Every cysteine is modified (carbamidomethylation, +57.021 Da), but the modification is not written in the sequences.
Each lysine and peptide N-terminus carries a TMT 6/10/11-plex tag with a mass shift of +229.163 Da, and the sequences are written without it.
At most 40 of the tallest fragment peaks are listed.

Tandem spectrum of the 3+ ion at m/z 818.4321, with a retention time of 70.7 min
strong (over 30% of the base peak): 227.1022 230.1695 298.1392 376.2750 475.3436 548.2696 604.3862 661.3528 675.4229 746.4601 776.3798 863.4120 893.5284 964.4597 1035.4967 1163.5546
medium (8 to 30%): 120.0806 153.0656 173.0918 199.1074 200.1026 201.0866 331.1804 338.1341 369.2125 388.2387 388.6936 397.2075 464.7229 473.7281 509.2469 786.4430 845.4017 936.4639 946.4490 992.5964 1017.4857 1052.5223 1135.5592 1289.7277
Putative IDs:
1) ASCIDSTAQPEAVFAAEVK with an M+1 precursor	confident
Modifications: only the fixed ones; Formula: C101[13C]8H176N24[15N]2O35S; Matched intensity: 89%; From protein: rRNA 2'-O-methyltransferase fibrillarin (Fib, Q9W1V3); Species: Drosophila melanogaster; Residues whose order the peaks leave open: A1-S2, P10-A12
What each peak is: {"imm(F)": 120.08, "TA internal": 173.09, "PE-CO internal": 199.11, "AQ internal": 200.10, "EA internal": 201.09, "PE internal": 227.10, "tag ion": 230.17, "PEA internal": 298.14, "y1": 376.28, "b2": 388.24, "PEAV internal": 397.21, "y2": 475.34, "b3": 548.27, "y3": 604.39, "b4": 661.35, "y4": 675.42, "y5": 746.46, "b5": 776.38, "b6-H2O": 845.40, "b6": 863.41, "y6": 893.53, "a7": 936.46, "b7-H2O": 946.45, "b7": 964.46, "y7": 992.60, "b8-H2O": 1017.49, "b8": 1035.50, "a9": 1135.56, "b9": 1163.55, "y10": 1289.73}

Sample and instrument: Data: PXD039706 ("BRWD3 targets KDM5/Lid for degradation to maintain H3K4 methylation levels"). Sample source (organism): Drosophila melanogaster. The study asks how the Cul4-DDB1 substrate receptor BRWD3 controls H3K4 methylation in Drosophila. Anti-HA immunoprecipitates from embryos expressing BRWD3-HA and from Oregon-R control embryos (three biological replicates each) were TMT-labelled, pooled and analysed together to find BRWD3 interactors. Sample details: material: embryos; time: 18-24 h after egg laying; extract: anti-HA immunoprecipitation; mixed conditions: BRWD3-HA IP and Oregon-R control IP, 3 replicates each. Digestion of the proteins employed trypsin. Mass spectrometer: Orbitrap Fusion. Fragmentation method: HCD.